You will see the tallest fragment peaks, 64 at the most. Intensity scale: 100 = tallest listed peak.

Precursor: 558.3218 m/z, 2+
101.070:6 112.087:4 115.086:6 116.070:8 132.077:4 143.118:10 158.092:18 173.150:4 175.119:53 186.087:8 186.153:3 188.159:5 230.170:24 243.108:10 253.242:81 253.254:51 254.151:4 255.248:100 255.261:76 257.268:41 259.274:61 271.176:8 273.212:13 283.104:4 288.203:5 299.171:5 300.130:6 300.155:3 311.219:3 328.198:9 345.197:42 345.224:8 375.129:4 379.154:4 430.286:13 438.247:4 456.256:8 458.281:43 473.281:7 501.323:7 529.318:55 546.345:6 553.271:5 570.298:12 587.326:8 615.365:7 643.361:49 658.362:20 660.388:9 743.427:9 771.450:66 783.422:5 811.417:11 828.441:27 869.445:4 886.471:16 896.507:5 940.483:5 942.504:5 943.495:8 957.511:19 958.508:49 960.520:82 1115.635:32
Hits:
1. (+229.16)-DLANQGIR (secure, 99%)
PTMs: a TMT 6/10/11-plex tag on the N-terminus | Calculated monoisotopic mass: 1114.6298 Da | Explained intensity: 43% | Bonds covered: 7 of 7 | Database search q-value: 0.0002 | Order not shown by the fragments: none
Peak annotations: 101.070 is imm Q | 112.087 is imm R-NH3 | 158.092 is y1-NH3 | 175.119 is y1 | 230.170 is whole tag | 271.176 is y2-NH3 | 288.203 is y2 | 299.171 is internal LAN | 300.130 is internal NQG | 328.198 is y3-NH3 | 345.197 is b1 | 345.224 is y3 | 430.286 is a2 | 456.256 is y4-NH3 | 458.281 is b2 | 473.281 is y4 | 501.323 is a3 | 529.318 is b3 | 570.298 is y5-NH3 | 587.326 is y5 | 615.365 is a4 | 643.361 is b4 | 658.362 is y6 | 771.450 is y7 | 811.417 is b6-NH3 | 828.441 is b6 | 1115.635 is p

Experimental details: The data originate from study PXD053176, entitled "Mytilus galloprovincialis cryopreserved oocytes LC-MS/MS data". Sample: Mytilus galloprovincialis. Sample conditions: material: oocytes; multiplexed conditions: seawater control, DMSO 1.5 M, ethylene glycol 1.5 M, each cryoprotectant with flash freezing or monitored slow freezing; fraction: 3. Proteolytic enzyme: trypsin. For these measurements the instrument was LTQ Orbitrap Elite.